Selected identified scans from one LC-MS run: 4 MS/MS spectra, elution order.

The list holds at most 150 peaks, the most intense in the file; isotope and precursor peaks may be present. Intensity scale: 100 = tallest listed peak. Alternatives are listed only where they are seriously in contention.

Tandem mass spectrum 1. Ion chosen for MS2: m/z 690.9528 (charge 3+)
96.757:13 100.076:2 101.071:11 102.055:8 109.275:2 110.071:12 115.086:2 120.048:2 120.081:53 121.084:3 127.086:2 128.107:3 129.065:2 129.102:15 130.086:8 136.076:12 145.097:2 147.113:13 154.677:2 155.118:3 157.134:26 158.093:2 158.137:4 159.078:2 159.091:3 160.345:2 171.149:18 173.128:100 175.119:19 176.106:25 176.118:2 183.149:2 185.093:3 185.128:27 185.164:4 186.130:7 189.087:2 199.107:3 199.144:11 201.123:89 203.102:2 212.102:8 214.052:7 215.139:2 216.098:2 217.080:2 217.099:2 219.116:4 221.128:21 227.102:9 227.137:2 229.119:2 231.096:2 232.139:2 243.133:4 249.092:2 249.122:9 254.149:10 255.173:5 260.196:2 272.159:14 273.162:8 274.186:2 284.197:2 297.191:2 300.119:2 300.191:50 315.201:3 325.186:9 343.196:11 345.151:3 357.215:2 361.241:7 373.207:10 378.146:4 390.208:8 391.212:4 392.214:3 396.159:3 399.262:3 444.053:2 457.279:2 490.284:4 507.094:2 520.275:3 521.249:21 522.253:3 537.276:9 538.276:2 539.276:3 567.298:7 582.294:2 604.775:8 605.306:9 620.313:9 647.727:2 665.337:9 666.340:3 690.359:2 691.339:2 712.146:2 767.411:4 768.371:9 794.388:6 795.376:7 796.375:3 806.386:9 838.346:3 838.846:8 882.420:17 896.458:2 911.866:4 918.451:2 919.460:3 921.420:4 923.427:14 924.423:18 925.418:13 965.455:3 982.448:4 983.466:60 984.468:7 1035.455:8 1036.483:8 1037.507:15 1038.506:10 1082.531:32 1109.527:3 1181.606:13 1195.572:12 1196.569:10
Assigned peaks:
- 102.055: imm(E)
- 110.071: imm(H)
- 120.081: imm(F)
- 121.084: imm(F) M+1
- 158.093: y1-NH3
- 159.091: imm(W)
- 175.119: y1
- 221.128: a2
- 249.122: b2
- 274.186: y2
- 378.146: b3-H2O
- 396.159: b3
- 521.249: y4
- 522.253: y4 M+1
- 620.313: y5
- 806.386: y6
- 838.346: y13++
- 911.866: y14++
- 921.420: y7
- 1035.455: y8
Best candidate: FTM(ox)VEDC(cam)HNDWVSC(cam)VR (99%)
Molecular formula: C86H127N25O29S3 | Error: -1.3 ppm | Protein match: Small ribosomal subunit protein RACK1 (TRIADDRAFT_37621, B3RW27) | Observed mass: 2069.837 Da | Order not shown by the fragments: F1-T2, V4-H8, S13-C14
Another precursor seems to contribute: SIVVTNYDETIK [z=2] - y1 147.113, b2 201.123, y2 260.196, b3 300.191, y3 361.241, y4 490.284, y6 768.371, y7 882.420, y8 983.466, y9 1082.531, y10 1181.606

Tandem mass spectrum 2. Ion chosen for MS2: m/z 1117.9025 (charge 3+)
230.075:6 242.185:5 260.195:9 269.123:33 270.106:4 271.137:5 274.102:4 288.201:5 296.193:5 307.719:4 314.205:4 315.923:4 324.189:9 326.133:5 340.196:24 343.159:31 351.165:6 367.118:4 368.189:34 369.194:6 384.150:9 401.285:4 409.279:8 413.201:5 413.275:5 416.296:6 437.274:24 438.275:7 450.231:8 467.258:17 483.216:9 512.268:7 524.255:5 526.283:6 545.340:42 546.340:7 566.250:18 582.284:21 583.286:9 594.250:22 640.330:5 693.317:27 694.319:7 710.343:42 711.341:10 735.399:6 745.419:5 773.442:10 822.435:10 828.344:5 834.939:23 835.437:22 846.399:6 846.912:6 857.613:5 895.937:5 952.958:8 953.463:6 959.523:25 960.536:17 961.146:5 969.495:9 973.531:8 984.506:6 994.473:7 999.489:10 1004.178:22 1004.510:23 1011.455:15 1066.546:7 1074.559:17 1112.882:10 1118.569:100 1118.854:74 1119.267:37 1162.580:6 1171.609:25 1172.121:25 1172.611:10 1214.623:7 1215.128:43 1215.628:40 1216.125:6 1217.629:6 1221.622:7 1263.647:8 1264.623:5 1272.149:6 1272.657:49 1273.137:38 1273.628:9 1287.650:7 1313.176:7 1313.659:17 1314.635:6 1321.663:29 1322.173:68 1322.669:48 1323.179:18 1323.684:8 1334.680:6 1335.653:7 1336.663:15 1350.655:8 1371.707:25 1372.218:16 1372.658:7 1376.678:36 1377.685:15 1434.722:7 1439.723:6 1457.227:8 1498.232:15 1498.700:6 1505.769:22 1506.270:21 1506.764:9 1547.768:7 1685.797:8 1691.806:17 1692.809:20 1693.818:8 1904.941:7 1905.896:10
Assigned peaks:
- 269.123: internal-PGN
- 270.106: internal-DPG
- 271.137: internal-GNV
- 326.133: b3-NH3
- 343.159: b3
- 368.189: internal-PGNV
- 369.194: internal-PGNV M+1
- 384.150: internal-NDPG
- 413.201: internal-DSPI
- 416.296: y3
- 467.258: internal-PGNVV
- 545.340: y4
- 546.340: y4 M+1
- 582.284: internal-PGNVVD
- 583.286: internal-PGNVVD M+1
- 594.250: b6-NH3
- 693.317: b7-NH3
- 694.319: b7-NH3 M+1
- 710.343: b7
- 711.341: b7 M+1
- 773.442: y6
- 846.399: y13++
- 895.937: y14++
- 952.958: y15++
- 953.463: y15++ M+1
- 959.523: y7
- 1011.455: b10
- 1074.559: y8
- 1162.580: y19-NH3++
- 1214.623: y20++
- 1221.622: b12
- 1263.647: y21-NH3++
- 1272.149: y21++
- 1313.176: y22-NH3++
- 1321.663: y22++
- 1322.173: y22++ M+1
- 1322.669: y22++ M+2
- 1323.179: y22++ M+3
- 1334.680: b13
- 1335.653: y10
- 1691.806: y13
- 1692.809: y13 M+1
- 1693.818: y13 M+2
- 1904.941: y15
Best candidate: LNDPGNVVDSPIILNVNNQNFDWLDELKR (99%)
Molecular formula: C148H231N41O48 | Error: -1.1 ppm | Protein match: Fatty acid synthase (TRIADDRAFT_34034, B3SDM5) | Observed mass: 3350.686 Da | Order not shown by the fragments: L1-D3, P4-V7, P11-I12, N17-Q19, N20-F21, L24-D25, L27-R29

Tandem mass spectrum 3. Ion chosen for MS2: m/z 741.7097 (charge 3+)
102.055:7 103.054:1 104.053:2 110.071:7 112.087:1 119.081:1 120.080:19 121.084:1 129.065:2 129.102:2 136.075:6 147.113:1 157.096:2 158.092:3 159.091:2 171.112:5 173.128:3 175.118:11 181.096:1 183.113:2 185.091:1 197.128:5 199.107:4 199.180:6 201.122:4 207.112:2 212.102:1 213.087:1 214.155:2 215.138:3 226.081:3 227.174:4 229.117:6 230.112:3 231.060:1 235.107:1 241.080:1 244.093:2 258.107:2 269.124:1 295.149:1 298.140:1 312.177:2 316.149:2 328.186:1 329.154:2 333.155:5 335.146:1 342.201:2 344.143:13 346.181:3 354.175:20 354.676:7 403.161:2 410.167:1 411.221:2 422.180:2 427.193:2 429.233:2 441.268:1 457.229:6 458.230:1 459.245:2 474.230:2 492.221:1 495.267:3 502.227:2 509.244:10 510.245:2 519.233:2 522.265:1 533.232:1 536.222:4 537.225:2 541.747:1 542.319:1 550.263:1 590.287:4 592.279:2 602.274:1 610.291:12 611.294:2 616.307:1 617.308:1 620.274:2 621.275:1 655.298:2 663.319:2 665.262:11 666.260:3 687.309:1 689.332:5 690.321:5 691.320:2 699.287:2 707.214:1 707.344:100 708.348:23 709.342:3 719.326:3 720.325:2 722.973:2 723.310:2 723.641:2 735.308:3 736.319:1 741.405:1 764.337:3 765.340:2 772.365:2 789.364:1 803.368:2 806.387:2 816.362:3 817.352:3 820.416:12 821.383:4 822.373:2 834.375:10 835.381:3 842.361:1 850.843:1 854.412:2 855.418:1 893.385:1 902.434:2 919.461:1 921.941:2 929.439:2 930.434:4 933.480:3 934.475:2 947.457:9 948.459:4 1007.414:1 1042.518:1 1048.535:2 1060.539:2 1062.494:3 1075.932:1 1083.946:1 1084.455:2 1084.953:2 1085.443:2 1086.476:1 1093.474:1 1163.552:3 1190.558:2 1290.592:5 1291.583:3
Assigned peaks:
- 112.087: imm(R-NH3)
- 120.080: imm(F)
- 121.084: imm(F) M+1
- 136.075: imm(Y)
- 158.092: y1-NH3
- 159.091: imm(W)
- 171.112: internal-PT-CO
- 175.118: y1
- 181.096: internal-PT-H2O
- 199.107: internal-PT
- 199.180: internal-II-CO
- 201.122: internal-ID-CO
- 227.174: internal-II
- 229.117: internal-ID
- 231.060: internal-DD
- 298.140: internal-TDV-H2O
- 316.149: internal-TDV
- 328.186: internal-DVI
- 329.154: y3-NH3
- 333.155: b3
- 342.201: internal-IID
- 344.143: internal-IDD
- 346.181: y3
- 354.175: y6++
- 354.676: y6++ M+1
- 403.161: internal-WTD
- 429.233: internal-TDVI
- 441.268: internal-DVII
- 457.229: internal-IIDD
- 458.230: internal-IIDD M+1
- 492.221: y4-NH3
- 502.227: internal-WTDV
- 509.244: y4
- 510.245: y4 M+1
- 519.233: b4
- 533.232: internal-PTYNG
- 592.279: y5-H2O
- 602.274: b5-H2O
- 610.291: y5
- 611.294: y5 M+1
- 620.274: b5
- 621.275: b5 M+1
- 689.332: y6-H2O
- 690.321: y6-NH3
- 691.320: y6-NH3 M+1
- 707.344: y6
- 708.348: y6 M+1
- 735.308: b6
- 816.362: b7-H2O
- 817.352: b7-NH3
- 834.375: b7
- 835.381: b7 M+1
- 919.461: a8
- 929.439: b8-H2O
- 930.434: b8-NH3
- 947.457: b8
- 948.459: b8 M+1
- 1048.535: y9
- 1060.539: b9
- 1163.552: y10
- 1290.592: b11
Best candidate: FGQWTDVIIDDLLPTYNGR (99%)
Molecular formula: C102H151N25O31 | Error: +2.9 ppm | Protein match: Calpain-3 (TRIADDRAFT_63582, B3RJS5) | Observed mass: 2222.107 Da | Order not shown by the fragments: F1-Q3, N17-G18

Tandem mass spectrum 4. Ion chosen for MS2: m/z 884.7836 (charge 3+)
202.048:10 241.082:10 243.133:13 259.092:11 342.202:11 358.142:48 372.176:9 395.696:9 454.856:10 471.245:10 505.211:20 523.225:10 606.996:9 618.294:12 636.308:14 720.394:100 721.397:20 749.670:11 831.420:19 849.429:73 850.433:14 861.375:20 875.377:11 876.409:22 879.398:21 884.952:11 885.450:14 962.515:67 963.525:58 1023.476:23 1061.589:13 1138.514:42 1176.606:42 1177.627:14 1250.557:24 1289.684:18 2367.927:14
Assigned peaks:
- 241.082: internal-EE-H2O
- 243.133: internal-EL
- 259.092: internal-EE
- 342.202: internal-ILD
- 358.142: b3-H2O
- 372.176: internal-ELE
- 471.245: internal-EILD
- 505.211: b4-H2O
- 523.225: b4
- 618.294: b5-H2O
- 636.308: b5
- 720.394: y6
- 721.397: y6 M+1
- 831.420: y7-H2O
- 849.429: y7
- 850.433: y7 M+1
- 861.375: b7-H2O
- 879.398: b7
- 962.515: y8
- 963.525: y8 M+1
- 1061.589: y9
- 1176.606: y10
- 1250.557: b10
- 1289.684: y11
Best candidate: EVM(ox)FLNELEEILDVIEPTEFVK (90%)
Molecular formula: C121H190N24O40S | Error: -0.1 ppm | Protein match: Serine/threonine protein phosphatase 2A regulatory subunit (TRIADDRAFT_27264, B3RZ38) | Observed mass: 2651.329 Da | Order not shown by the fragments: E1-F4, N6-E7, L8-E10, P17-K22

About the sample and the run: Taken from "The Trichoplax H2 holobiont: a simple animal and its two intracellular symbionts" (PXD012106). Source organism: Trichoplax sp. H2. Sample details: material: whole animals. Peptides were produced with trypsin as the protease. Peptides were fragmented with HCD and the spectra were recorded on Q Exactive.